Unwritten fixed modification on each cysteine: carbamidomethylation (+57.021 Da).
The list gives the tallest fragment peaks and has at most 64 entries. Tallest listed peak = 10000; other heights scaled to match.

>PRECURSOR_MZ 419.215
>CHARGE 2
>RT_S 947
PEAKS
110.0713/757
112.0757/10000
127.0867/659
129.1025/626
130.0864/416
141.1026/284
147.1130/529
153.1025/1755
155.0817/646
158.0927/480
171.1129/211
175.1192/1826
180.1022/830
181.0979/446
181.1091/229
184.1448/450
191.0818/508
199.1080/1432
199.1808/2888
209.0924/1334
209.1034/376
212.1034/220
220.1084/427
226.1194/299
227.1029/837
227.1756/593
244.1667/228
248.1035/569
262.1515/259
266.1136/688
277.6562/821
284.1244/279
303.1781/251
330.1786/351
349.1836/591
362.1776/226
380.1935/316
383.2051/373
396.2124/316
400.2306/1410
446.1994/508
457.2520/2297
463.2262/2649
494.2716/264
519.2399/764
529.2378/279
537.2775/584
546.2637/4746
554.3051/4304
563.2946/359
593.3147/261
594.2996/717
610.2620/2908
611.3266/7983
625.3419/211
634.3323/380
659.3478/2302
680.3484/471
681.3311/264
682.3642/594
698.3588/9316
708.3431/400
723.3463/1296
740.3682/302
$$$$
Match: [Acetyl]-PSGPGPAGR
P(correct): 0.99
Share of listed intensity explained: 60%
Observed mass: 836.415 Da
Residues the ladder does not order: A7-G8
Ion assignments: a1 = 112.0757, GP-CO internal = 127.0867, GP internal = 155.0817, y1-NH3 = 158.0927, y1 = 175.1192, a2 = 199.1080, b2-H2O = 209.0924, GPG internal = 212.1034, GPA internal = 226.1194, b2 = 227.1029, b3-H2O = 266.1136, y6²⁺ = 277.6562, b3 = 284.1244, y3 = 303.1781, PGPAG internal = 380.1935, y4-NH3 = 383.2051, y4 = 400.2306, y5 = 457.2520, y6-NH3 = 537.2775, y6 = 554.3051, y7-NH3 = 594.2996, y7 = 611.3266, y8-H2O = 680.3484, y8-NH3 = 681.3311, y8 = 698.3588

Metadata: Source organism: Homo sapiens. Sample details: clinical group: histologically normal; time: adult; material: frontal cortex; extract: SDS-PAGE gel protein fractionation; method: gel fractionation, LTQ Orbitrap Elite; fraction: 10. The digestion used trypsin. Fragmented using HCD.